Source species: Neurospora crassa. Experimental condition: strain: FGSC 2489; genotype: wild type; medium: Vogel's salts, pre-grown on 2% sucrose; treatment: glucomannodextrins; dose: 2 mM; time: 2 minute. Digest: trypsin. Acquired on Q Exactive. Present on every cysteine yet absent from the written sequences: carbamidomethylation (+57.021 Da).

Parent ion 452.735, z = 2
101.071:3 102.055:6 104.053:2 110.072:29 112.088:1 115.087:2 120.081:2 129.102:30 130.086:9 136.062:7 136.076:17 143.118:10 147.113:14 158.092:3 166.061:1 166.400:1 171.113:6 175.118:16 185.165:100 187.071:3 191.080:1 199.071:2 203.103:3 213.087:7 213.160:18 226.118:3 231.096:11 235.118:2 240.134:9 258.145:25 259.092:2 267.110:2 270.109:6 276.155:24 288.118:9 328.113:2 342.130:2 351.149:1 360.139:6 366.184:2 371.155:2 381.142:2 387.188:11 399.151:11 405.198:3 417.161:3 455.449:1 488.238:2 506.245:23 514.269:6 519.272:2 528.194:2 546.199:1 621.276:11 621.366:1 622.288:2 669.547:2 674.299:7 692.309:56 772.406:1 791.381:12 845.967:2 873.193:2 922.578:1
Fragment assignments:
  147.11 y1 +K
  276.16 y2 +E
  405.20 y3 +E
  506.25 y4 +T
  621.28 y5 +D
  692.31 y6 +A
  791.38 y7 +V
  213.16 b2 +LV
  129.10 y1-H2O
  130.09 y1-NH3
  258.15 y2-H2O
  387.19 y3-H2O
  488.24 y4-H2O
  674.30 y6-H2O
  185.17 a2
  143.12 internal-VA-CO
  171.11 internal-VA
  187.07 internal-AD
  203.10 internal-TE-CO
  213.09 internal-TE-H2O
  231.10 internal-TE
  259.09 internal-EE
  270.11 internal-ADT-H2O
  288.12 internal-ADT
  342.13 internal-TEE-H2O
  360.14 internal-TEE
  417.16 internal-ADTE
  102.06 Imm-E
Leading candidate: LVADTEEK
Reliability: near certain, 99%
Competing matches: none in contention
Modified residues: none
Chemical formula: C38H65N9O16
Theoretical neutral mass: 903.4549 Da
Intensity explained: 74%
Backbone bonds with an ion: 7 of 7
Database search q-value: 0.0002
Source protein: Heat shock protein hsp88 (hsp88, O74225)
Protein's organism: Neurospora crassa
Neutral mass: 903.455 Da
Order not shown by the fragments: none